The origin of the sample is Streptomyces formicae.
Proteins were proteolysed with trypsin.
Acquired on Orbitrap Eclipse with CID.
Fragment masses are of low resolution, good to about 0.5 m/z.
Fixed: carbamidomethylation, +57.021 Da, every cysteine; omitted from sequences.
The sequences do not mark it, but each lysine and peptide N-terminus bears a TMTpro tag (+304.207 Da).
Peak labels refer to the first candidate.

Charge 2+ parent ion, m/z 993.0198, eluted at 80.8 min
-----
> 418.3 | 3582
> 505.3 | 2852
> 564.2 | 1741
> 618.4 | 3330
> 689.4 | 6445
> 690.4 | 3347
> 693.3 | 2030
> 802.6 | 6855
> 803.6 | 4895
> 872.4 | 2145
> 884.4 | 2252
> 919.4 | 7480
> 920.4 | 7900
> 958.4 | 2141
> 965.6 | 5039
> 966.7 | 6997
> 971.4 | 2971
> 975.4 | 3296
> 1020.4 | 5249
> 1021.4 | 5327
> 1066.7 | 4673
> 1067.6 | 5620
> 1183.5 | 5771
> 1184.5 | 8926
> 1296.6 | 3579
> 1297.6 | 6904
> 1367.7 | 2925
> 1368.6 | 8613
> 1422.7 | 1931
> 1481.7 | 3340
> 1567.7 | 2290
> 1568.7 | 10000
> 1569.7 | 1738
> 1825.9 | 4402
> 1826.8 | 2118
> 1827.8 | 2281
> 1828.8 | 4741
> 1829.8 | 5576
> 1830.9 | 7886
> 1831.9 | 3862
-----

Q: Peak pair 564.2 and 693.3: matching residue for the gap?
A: They sit 129.1 apart, and that matches glutamate (E) (residue mass 129.0).

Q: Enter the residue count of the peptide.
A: Number of residues: 14.

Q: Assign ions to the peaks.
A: y4+ = 564.2 | y5+ = 693.3 | y7+ = 919.4 | y8+ = 1020.4 | y9+ = 1183.5 | y10+ = 1296.6 | y11+ = 1367.7 | y13+ = 1567.7 | b1+ = 418.3 | b2+ = 505.3 | b3+ = 618.4 | b4+ = 689.4 | b5+ = 802.6 | b6+ = 965.6 | b7+ = 1066.7 | b4+ isotope = 690.4

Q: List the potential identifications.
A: LSLALYTPEEQCTR
Probability correct: 99%